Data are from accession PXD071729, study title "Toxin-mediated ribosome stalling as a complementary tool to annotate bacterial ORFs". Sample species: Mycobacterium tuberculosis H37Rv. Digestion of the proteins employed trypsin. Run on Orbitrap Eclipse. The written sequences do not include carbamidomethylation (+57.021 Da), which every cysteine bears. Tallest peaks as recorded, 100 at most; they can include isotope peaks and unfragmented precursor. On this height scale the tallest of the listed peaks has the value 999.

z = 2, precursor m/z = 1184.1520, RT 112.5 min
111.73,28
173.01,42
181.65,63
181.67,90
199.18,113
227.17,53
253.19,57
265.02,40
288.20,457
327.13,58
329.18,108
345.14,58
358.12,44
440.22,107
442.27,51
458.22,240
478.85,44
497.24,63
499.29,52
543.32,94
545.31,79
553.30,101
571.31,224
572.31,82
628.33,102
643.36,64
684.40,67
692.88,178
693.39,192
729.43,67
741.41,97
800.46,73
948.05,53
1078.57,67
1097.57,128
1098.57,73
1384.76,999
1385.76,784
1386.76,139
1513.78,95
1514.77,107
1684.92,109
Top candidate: IIESGAIGLEPPLNYAALAADIR
Posterior probability: 90%
Calculated mass: 2366.2846 Da; Error: +2.1 ppm; Bond coverage: 10 of 22; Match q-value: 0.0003; Protein: Long-chain-fatty-acid--CoA ligase FadD13 (fadD2, P95227); Species: Mycobacterium tuberculosis
Matched peaks: {"199.18": "a2", "227.17": "b2", "288.20": "y2", "329.18": "int. SGAI", "345.14": "int. ESGA", "545.31": "y5", "553.30": "b6-H2O", "571.31": "b6", "572.31": "b6 13C", "684.40": "b7", "692.88": "y13++", "693.39": "y13++ 13C", "729.43": "y7", "741.41": "b8", "800.46": "y8", "1384.76": "y13", "1385.76": "y13 13C", "1386.76": "y13 13C2", "1513.78": "y14", "1514.77": "y14 13C"}